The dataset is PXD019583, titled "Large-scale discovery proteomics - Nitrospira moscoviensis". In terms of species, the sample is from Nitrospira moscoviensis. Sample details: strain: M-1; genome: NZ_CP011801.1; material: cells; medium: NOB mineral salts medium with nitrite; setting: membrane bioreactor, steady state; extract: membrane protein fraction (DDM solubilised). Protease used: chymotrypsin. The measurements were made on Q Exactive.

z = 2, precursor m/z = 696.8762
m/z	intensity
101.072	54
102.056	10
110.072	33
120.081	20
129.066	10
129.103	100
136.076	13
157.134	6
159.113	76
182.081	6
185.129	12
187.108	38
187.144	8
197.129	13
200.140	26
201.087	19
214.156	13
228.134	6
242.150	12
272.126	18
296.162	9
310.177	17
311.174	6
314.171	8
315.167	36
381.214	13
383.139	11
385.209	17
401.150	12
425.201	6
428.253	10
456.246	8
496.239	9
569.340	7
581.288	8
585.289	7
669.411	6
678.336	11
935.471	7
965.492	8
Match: SVQLAEALAEAKY
Confidence in the match: confident, 99%
Modified residues: none
Formula: C62H101N15O21
Calculated mass: 1391.7296 Da
Bond coverage: 7 of 12
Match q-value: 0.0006
Neutral mass: 1391.738 Da
Residues whose order the peaks leave open: S1-V2, A5-L8, A9-E10
What each peak is:
159.113 → a2
101.072 → immonium Q
187.108 → b2
315.167 → b3
272.126 → internal-AEA
310.177 → y2
385.209 → internal-LAEA
136.076 → immonium Y
381.214 → y3
102.056 → immonium E
428.253 → b4
296.162 → internal-LAE-H2O
314.171 → internal-LAE
581.288 → y5
965.492 → y9
182.081 → y1